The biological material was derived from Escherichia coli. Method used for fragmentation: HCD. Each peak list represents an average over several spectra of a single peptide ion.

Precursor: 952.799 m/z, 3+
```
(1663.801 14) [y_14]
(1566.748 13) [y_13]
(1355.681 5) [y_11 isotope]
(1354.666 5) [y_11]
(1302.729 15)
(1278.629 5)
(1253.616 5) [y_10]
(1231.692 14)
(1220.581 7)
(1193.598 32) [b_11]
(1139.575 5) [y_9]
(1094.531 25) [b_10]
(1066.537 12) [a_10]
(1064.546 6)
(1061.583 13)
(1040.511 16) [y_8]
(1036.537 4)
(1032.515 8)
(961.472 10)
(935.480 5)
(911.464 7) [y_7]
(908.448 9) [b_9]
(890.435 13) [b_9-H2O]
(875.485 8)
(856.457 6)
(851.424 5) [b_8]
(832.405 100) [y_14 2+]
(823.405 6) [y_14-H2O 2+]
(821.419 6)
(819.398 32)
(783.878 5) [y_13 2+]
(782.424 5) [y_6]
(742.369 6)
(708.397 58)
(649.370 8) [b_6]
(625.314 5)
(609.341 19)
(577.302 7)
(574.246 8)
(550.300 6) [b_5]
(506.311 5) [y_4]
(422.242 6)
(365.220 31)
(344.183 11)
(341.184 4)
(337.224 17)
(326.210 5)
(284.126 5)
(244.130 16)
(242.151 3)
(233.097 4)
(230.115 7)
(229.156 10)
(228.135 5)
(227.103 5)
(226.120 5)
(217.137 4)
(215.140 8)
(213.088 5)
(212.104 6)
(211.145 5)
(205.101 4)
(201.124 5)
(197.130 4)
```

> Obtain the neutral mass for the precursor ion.
The value is 2855.375 Da, the product of (m/z − 1.00728) and 3.

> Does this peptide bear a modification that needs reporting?
No, there is none to report.

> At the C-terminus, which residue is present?
R = arginine.

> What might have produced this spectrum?
VAELHVDSGWVPPDTNVEEFEFAIR 99%

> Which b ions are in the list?
b5, b6, b8, b9, b10 and b11.

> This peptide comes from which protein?
Probable protein kinase UbiB (ubiB, P0A6A0), residues 340 to 364.